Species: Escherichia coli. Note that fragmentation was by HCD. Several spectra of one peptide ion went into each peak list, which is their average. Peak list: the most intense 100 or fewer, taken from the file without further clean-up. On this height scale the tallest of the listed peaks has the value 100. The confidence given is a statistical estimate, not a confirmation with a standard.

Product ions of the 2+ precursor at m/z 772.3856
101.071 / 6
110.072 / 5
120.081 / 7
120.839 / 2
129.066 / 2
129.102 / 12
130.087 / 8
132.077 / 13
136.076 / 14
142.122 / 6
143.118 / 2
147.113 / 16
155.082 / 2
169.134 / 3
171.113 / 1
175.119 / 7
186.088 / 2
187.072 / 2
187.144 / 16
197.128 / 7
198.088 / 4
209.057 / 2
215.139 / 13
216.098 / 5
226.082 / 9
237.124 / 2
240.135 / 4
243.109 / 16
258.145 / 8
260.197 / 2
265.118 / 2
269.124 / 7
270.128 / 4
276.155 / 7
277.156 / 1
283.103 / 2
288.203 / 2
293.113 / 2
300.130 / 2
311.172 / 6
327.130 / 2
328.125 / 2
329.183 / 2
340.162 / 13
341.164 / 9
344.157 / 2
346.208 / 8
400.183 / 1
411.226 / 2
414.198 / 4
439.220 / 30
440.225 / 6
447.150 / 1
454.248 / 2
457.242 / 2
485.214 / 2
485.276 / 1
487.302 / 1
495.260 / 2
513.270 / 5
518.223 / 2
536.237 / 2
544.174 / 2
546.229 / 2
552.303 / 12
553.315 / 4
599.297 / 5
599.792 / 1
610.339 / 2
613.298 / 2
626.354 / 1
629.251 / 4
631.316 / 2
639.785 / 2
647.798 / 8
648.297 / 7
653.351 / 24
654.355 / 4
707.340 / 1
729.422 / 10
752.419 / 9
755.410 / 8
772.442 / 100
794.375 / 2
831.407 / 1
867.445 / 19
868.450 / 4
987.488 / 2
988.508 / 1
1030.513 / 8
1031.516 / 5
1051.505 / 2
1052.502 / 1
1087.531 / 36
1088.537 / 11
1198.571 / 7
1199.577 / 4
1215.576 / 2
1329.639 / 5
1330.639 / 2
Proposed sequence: LTNQGYDVTIYEK
Assignment confidence: 0.99
Formula: C69H106N16O24
From protein: NAD-dependent dihydropyrimidine dehydrogenase subunit PreT (preT, P76440)
Position in protein: 143-155
Interpreted peaks: 147.113 y1, 276.155 y2, 439.220 y3, 552.303 y4, 653.351 y5, 752.419 y6, 867.445 y7, 1030.513 y8, 1087.531 y9, 1215.576 y10, 1329.639 y11, 215.139 b2, 329.183 b3, 457.242 b4, 129.102 y1-H2O, 130.087 y1-NH3, 258.145 y2-H2O, 1198.571 y10-NH3, 599.297 y10-H2O++, 599.792 y10-NH3++, 197.128 b2-H2O, 311.172 b3-H2O, 187.144 a2, 186.088 internal QG, 198.088 internal TN-H2O, 216.098 internal TN, 243.109 internal NQ, 265.118 internal YE-CO, 277.156 internal IY, 293.113 internal YE, 300.130 internal NQG, 344.157 internal TNQ, 101.071 imm(Q), 136.076 imm(Y), 440.225 y3 M+1, 553.315 y4 M+1, 654.355 y5 M+1, 868.450 y7 M+1, 1031.516 y8 M+1, 1088.537 y9 M+1, 1199.577 y10-NH3 M+1, 1330.639 y11 M+1